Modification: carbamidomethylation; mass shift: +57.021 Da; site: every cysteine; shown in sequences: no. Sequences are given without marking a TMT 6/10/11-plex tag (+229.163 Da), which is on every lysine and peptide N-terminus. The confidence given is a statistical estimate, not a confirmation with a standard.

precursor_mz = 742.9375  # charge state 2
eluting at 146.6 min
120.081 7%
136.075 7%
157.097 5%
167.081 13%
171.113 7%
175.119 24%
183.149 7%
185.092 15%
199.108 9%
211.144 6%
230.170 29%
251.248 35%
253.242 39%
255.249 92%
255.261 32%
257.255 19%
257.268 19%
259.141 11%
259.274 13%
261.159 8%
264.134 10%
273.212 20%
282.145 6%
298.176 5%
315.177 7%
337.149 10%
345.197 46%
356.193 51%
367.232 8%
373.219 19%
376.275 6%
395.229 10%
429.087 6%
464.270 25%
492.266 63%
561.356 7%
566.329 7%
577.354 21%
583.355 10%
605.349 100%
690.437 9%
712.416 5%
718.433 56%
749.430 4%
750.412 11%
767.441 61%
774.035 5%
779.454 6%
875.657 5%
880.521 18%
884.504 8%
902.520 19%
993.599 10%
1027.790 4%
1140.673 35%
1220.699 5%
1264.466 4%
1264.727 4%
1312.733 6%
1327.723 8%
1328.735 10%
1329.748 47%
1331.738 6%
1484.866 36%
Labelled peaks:
y_1 +R 175.119
y_3 +PT 373.219
y_5 +PL 583.355
y_7 +PS 767.441
y_8 +I 880.521
y_10 +FL 1140.673
b_1 +D 345.197
b_2 +F 492.266
b_3 +L 605.349
b_4 +I 718.433
b_6 +PS 902.520
y_2-NH3 259.141
y_3-NH3 356.193
y_5-NH3 566.329
y_7-H2O 749.430
y_7-NH3 750.412
b_6-H2O 884.504
a_2 464.270
a_3 577.354
a_4 690.437
precursor 1484.866
PS-CO internal 157.097
PS-H2O internal 167.081
PT-CO internal 171.113
IP-CO internal 183.149
PS internal 185.092
PT internal 199.108
IP internal 211.144
FL internal 261.159
PSP-H2O internal 264.134
PSP internal 282.145
IPS internal 298.176
IPSP internal 395.229
immonium F 120.081
intact tag 230.170
Putative peptide: DFLIPSPLPTR [0.99]
PTMs: only the fixed ones
Formula: C67[13C]4H114N15[15N]O18
Calculated monoisotopic mass: 1483.8602 Da
Cleavages seen: 7 of 10
Observed mass: 1483.860 Da
Order taken from the database: P5-S6, P7-L8, P9-T10

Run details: Sample source (organism): Cyprinodon variegatus. The sample: run type: fraction series; material: liver; sex: male; TMT mix: 5 ethinyl estradiol 100 ng/L pools and 5 solvent control (DMSO) pools; time: 7 days exposure. Protease used: trypsin. Source instrument: LTQ Orbitrap Elite.